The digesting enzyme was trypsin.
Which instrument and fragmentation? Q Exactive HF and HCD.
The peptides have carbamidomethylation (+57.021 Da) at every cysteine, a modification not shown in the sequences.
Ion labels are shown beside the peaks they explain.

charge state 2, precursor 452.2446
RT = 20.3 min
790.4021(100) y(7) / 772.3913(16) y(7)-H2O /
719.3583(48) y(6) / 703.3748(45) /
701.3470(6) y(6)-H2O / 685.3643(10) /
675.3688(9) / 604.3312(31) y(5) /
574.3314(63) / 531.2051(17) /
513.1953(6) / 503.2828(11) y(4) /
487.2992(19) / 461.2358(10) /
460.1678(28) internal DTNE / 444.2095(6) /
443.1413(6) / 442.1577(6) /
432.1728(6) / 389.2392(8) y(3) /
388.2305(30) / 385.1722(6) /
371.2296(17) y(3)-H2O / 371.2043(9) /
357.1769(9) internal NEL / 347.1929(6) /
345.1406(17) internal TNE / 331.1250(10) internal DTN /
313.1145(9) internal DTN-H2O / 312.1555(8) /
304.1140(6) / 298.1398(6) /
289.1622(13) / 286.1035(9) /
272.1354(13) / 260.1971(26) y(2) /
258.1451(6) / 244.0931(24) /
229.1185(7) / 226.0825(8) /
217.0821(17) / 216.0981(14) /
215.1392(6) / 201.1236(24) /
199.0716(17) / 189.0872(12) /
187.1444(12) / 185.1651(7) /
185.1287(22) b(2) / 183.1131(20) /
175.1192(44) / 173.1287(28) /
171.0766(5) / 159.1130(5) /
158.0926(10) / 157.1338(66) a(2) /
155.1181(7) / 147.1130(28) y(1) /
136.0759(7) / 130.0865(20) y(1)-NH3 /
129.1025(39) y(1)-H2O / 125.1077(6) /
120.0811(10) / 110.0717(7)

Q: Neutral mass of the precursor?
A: The calculation (m/z − 1.00728) × 2 returns 902.475 Da.

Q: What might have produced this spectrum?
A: LADTNELK
Est. probability: 99%
Competing matches: none in contention

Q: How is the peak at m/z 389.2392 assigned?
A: The ion y(3) accounts for m/z 389.2392: the last 3 residues (ELK), charge 1+.

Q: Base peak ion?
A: The peak at m/z 790.4021 is assigned to y(7), which represents the last 7 residues (ADTNELK), charge 1+.